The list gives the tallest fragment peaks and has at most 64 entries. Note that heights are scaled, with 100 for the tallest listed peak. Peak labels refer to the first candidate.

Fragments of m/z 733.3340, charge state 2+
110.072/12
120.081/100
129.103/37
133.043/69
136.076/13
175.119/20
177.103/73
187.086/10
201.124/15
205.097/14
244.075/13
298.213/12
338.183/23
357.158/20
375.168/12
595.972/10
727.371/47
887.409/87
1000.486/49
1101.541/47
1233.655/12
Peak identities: 175.119 (y1); 338.183 (y2); 727.371 (y5); 887.409 (y6); 1000.486 (y7); 1101.541 (y8); 205.097 (b2); 187.086 (b2-H2O); 177.103 (a2); 357.158 (int(C(cam)TL-H2O)); 375.168 (int(C(cam)TL)); 120.081 (Imm-F); 133.043 (Imm-C(cam)); 136.076 (Imm-Y)
Ranked matches:
  GFC(cam)TLC(cam)FIEYR - 0.99
Modifications: carbamidomethylation on C3 and carbamidomethylation on C6
Formula: C66H96N16O18S2
Monoisotopic mass: 1464.6530 Da
Mass error: +0.3 ppm
Cleavages seen: 7 of 10
Observed mass: 1464.653 Da
Order taken from the database: G1-F2, F7-E9

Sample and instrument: Species of origin: Homo sapiens. Digested with trypsin. Fragmentation by HCD.